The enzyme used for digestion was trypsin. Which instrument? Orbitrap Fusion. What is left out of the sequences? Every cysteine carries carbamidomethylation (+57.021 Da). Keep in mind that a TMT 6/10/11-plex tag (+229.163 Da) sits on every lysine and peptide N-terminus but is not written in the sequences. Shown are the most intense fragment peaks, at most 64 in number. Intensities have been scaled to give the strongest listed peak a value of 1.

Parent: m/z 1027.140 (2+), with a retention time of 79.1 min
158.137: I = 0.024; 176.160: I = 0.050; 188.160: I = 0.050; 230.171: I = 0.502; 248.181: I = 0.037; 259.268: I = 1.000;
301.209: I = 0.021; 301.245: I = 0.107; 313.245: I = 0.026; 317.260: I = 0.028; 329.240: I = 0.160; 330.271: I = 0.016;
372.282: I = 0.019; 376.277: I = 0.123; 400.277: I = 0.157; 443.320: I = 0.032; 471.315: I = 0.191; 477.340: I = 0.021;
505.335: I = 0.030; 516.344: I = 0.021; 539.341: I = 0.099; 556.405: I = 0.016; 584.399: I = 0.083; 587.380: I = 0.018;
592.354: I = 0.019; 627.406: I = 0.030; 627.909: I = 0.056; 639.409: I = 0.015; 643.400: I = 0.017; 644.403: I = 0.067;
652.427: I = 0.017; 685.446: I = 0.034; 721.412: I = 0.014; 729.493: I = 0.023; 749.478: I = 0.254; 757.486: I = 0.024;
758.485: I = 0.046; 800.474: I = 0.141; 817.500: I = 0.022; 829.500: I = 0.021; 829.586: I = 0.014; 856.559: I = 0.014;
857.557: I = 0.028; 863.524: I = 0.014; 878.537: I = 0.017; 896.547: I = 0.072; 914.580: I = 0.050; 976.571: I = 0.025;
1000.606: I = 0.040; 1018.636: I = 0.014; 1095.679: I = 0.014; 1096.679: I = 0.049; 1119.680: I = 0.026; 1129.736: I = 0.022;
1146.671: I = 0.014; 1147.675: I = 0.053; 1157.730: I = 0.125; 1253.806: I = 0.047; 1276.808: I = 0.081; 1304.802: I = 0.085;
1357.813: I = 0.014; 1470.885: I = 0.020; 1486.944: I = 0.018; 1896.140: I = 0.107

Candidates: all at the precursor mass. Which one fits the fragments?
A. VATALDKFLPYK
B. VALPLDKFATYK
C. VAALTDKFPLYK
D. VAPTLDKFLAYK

VAALTDKFPLYK, labeled C.

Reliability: 99%
Fragment assignments:
376.277: y(1)
539.341: y(2)
652.427: y(3)
749.478: y(4)
896.547: y(5)
1253.806: y(6)
627.406: y(6)++
329.240: b(1)
400.277: b(2)
471.315: b(3)
584.399: b(4)
685.446: b(5)
800.474: b(6)
1157.730: b(7)
1304.802: b(8)
301.245: a(1)
372.282: a(2)
443.320: a(3)
556.405: a(4)
1129.736: a(7)
1276.808: a(8)
1018.636: parent-NH3++
721.412: int(TDKF)
230.171: whole tag